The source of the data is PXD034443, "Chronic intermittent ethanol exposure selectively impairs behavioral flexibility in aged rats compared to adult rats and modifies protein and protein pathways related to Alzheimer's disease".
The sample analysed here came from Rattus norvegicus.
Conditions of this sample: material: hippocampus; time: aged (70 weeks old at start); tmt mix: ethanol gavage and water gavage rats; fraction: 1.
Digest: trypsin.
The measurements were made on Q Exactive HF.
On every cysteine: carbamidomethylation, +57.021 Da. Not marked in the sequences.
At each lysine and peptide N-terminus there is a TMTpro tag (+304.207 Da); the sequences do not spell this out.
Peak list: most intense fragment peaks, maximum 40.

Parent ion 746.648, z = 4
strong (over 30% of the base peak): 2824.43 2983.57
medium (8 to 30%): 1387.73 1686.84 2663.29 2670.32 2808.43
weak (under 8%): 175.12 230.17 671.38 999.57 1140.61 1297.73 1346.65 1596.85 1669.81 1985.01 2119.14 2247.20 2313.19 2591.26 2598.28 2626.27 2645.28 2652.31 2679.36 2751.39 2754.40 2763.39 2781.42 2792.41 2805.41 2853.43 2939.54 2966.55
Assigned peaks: 175.12: y_1 +R, 671.38: y_6, 999.57: y_9 +ATR, 1387.73: y_13, 1686.84: y_16 +PSD, 2119.14: y_17 +K, 2247.20: y_19 +GA, 1297.73: b_9, 1596.85: b_12 +PSD, 1985.01: b_16, 2313.19: b_19 +ATR, 1669.81: y_16-17, 2792.41: b_24-17, 2983.57: precursor
Putative peptide: GSSGGSGAKPSDTASEATRPATLNR
Match confidence: fairly high
Formula: C110[13C]14H209N35[15N]4O45; Theoretical neutral mass: 2982.5616 Da; Share of listed intensity explained: 47%; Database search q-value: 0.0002; Order not fixed by the main ion series: G1-S6, G7-A8, P10-D12, T13-E16, A17-R19, P20-N24